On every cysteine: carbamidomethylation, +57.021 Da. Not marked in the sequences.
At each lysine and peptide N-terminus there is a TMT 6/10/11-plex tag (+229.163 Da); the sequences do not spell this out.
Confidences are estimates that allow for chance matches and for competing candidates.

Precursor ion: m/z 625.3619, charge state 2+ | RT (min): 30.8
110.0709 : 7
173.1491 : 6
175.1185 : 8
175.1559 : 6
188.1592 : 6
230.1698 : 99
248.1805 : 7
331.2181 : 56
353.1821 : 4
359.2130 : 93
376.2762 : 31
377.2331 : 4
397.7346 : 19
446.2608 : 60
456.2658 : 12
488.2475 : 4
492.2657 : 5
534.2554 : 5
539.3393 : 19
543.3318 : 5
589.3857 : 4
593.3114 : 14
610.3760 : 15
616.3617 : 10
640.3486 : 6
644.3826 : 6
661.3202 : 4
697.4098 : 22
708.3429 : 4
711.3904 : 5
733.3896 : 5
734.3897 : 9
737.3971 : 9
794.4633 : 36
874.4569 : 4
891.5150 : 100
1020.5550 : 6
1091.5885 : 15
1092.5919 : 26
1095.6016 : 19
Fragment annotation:
ion	m/z
y6	891.5150
intact tag	230.1698
b1	359.2130
y6^2	446.2608
a1	331.2181
y5	794.4633
y1	376.2762
y4	697.4098
y5^2	397.7346
y2	539.3393
y3	610.3760
b2	456.2658
precursor-18^2	616.3617
b4	640.3486
b5	711.3904
b6	874.4569
PPSA internal	353.1821
Peptide: EPPSAYK
Certainty: 0.99
Alternative assignments: none
PTMs: only the fixed ones
Molecular formula: C52[13C]8H94N10[15N]2O16
Calculated mass: 1248.7120 Da
Bond coverage: 6 of 6
Neutral mass: 1248.709 Da
Residues whose order the peaks leave open: none

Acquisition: Species in the dataset: Homo sapiens and Mus musculus. Recorded for this sample: method: TMT isobaric labelling, high pH reversed-phase fractionation, nanoLC-MS/MS DDA; fraction: fraction 10. Peptides were generated by digestion with trypsin. The fragmentation method was HCD.